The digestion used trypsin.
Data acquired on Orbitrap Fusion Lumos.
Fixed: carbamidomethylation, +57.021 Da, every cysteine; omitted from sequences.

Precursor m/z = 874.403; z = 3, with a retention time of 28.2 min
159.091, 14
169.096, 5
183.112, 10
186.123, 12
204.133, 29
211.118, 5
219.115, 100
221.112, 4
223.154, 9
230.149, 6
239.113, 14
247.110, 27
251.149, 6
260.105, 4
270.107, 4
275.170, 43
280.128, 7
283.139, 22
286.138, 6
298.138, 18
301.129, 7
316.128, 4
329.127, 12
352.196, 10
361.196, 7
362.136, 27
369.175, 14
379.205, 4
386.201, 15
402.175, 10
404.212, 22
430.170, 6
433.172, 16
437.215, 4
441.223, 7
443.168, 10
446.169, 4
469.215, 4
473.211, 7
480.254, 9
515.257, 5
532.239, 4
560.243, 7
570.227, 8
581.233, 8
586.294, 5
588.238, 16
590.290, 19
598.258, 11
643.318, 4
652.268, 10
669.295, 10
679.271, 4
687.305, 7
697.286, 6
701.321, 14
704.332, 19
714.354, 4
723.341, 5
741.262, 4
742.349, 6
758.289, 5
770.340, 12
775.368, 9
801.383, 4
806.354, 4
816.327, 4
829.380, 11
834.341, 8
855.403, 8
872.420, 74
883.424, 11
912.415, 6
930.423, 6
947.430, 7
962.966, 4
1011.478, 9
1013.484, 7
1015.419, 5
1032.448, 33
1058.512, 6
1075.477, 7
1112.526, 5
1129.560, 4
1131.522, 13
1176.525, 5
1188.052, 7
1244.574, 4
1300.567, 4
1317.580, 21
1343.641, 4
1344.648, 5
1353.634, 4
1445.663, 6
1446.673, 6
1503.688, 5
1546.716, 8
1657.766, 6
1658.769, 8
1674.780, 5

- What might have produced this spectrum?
  M(+15.99)VDAYTHIQTKGEVCPANWEAGK (99%)

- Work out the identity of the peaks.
  159.09 [imm(W)] | 169.10 [int. PA] | 183.11 [b2-CH4SO+] | 186.12 [y2-H2O+] | 204.13 [y2+] | 211.12 [int. TH-CO] | 219.12 [a2+] | 223.15 [int. HI-CO] | 230.15 [int. TK] | 239.11 [int. TH] | 247.11 [b2+] | 251.15 [int. HI] | 260.11 [int. VC] | 275.17 [y3+] | 283.14 [int. PAN] | 286.14 [int. VDA] | 298.14 [b3-CH4SO+] | 301.13 [int. NW] | 316.13 [int. WE] | 329.13 [int. CPA] | 352.20 [int. THI] | 362.14 [b3+] | 369.18 [b4-CH4SO+] | 379.21 [int. HIQ] | 386.20 [y4-H2O+] | 402.18 [int. YTH] | 404.21 [y4+] | 430.17 [int. NWE] | 433.17 [b4+] | 443.17 [int. CPAN] | 446.17 [int. GEVC] | 469.22 [int. PANW] | 473.21 [int. AYTH] | 480.25 [int. THIQ] | 515.26 [int. YTHI] | 532.24 [b5-CH4SO+] | 590.29 [y5+] | 598.26 [int. PANWE] | 669.30 [int. PANWEA] | 679.27 [b6-H2O+] | 687.31 [y6-NH3+] | 697.29 [b6+] | 704.33 [y6+] | 723.34 [y13++] | 770.34 [b7-CH4SO+] | 775.37 [y7+] | 816.33 [b7-H2O+] | 829.38 [y15-NH3++] | 834.34 [b7+] | 855.40 [y8-NH3+] | 872.42 [y8+] | 883.42 [b8-CH4SO+] | 947.43 [b8+] | 962.97 [y17++] | 1011.48 [b9-CH4SO+] | 1013.48 [y18++] | 1015.42 [y9-NH3+] | 1032.45 [y9+] | 1075.48 [b9+] | 1112.53 [b10-CH4SO+] | 1131.52 [y10+] | 1176.53 [b10+] | 1188.05 [y21++] | 1300.57 [y12-NH3+] | 1317.58 [y12+] | 1343.64 [b12-H2O+] | 1344.65 [b12-H2O+ isotope] | 1445.66 [y13+] | 1446.67 [y13+ isotope] | 1546.72 [y14+] | 1657.77 [y15-NH3+] | 1658.77 [y15-NH3+ isotope] | 1674.78 [y15+]

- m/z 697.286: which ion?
  At m/z 697.286: b6+, corresponding to the first 6 residues (MVDAYT), charge 1+.

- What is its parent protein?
  Thioredoxin peroxidase (Fjoh_2117, A5FI28), residues 173 to 195.

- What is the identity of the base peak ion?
  The ion observed at m/z 219.115 is a2+. It represents the first 2 residues (MV), charge 1+, minus CO.